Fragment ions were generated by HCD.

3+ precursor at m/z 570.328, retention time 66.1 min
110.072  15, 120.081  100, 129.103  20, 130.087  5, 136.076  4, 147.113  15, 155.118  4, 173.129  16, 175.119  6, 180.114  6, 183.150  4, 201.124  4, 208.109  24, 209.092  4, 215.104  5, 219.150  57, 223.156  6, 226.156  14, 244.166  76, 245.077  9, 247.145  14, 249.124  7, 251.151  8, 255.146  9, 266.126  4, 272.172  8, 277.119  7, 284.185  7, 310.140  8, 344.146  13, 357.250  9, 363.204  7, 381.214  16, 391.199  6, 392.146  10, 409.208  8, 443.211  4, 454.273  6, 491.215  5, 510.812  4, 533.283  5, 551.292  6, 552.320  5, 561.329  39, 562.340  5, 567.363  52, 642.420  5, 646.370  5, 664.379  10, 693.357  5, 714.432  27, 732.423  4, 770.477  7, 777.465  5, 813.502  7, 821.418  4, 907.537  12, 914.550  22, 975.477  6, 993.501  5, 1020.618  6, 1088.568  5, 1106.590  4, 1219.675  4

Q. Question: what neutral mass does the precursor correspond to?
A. Neutral mass: 1707.962 Da; formula: (m/z − 1.00728) × 3.

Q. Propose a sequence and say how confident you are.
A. VFEDVVLHQATILPK
Chance of being right: 0.99

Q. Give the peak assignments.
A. 110.07 imm H, 120.08 imm F, 129.10 y1-H2O, 130.09 y1-NH3, 147.11 y1, 215.10 internal-DV, 219.15 a2, 223.16 internal-LH-CO, 226.16 y2-H2O, 244.17 y2, 245.08 internal-ED, 247.15 b2, 249.12 internal-FE-CO, 251.15 internal-LH, 266.13 internal-HQ, 277.12 internal-FE, 344.15 internal-EDV, 357.25 y3, 392.15 internal-FED, 443.21 internal-EDVV, 454.27 y8²⁺, 491.22 b4, 510.81 y9²⁺, 642.42 y6, 770.48 y7, 907.54 y8, 1020.62 y9

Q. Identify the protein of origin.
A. Fatty acid synthase (FASN, P49327), residues 913 to 927.